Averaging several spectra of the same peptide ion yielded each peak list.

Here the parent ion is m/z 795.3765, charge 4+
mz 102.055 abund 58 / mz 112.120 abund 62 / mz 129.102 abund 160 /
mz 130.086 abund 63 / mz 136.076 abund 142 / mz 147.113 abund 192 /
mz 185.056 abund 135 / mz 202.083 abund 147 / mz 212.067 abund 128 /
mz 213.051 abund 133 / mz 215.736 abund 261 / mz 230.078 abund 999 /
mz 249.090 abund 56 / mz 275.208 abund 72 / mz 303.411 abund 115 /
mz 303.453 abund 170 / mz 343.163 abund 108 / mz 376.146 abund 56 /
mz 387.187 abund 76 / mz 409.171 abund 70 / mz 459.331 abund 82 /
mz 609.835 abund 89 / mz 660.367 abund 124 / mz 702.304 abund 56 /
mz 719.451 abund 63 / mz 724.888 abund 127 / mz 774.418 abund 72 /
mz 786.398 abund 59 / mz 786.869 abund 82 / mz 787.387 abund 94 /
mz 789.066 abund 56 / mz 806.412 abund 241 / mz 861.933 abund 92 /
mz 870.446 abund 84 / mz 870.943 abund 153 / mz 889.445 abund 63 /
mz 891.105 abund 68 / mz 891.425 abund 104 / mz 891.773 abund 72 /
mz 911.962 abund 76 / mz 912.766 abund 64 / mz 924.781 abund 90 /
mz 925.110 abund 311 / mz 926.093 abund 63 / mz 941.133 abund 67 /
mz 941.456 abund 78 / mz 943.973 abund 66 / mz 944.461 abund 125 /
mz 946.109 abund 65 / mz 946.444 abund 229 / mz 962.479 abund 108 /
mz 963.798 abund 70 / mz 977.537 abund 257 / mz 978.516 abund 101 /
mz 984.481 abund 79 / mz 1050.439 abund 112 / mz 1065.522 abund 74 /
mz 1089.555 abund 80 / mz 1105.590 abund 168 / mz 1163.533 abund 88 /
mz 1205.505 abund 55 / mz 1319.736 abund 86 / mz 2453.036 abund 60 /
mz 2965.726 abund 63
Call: DNLTM(+15.99)EKSDLEM(+15.99)QYETLQEELM(+15.99)ALKK [very high, 99%]
PTMs: oxidation on M5, oxidation on M12 and oxidation on M22; Theoretical neutral mass: 3177.4767 Da; Share of listed intensity explained: 58%; Bond coverage: 16 of 25; Order not fixed by the main ion series: D1-N2, T4-D9, L21-M22, A23-L24
Matched peaks: y1 147.113; y2 275.208; y4 459.331; y6 719.451; y8 977.537; y9 1105.590; y10(2+) 609.835; y11 1319.736; y11(2+) 660.367; y12(2+) 724.888; y13(2+) 806.412; y14(2+) 870.446; y15(2+) 943.973; y23(3+) 946.109; b2 230.078; b3 343.163; b9 1050.439; b10 1163.533; y1-H2O 129.102; y1-NH3 130.086; y13-CH4SO(2+) 774.418; y14-NH3(2+) 861.933; y15-CH4SO(2+) 911.962; b2-H2O 212.067; b2-NH3 213.051; a2 202.083; int(TM(+15.99)) 249.090; imm(E) 102.055; imm(Y) 136.076; y14(2+) 13C 870.943; y15(2+) 13C 944.461

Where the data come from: Sample source (organism): Escherichia coli. Fragmentation: HCD.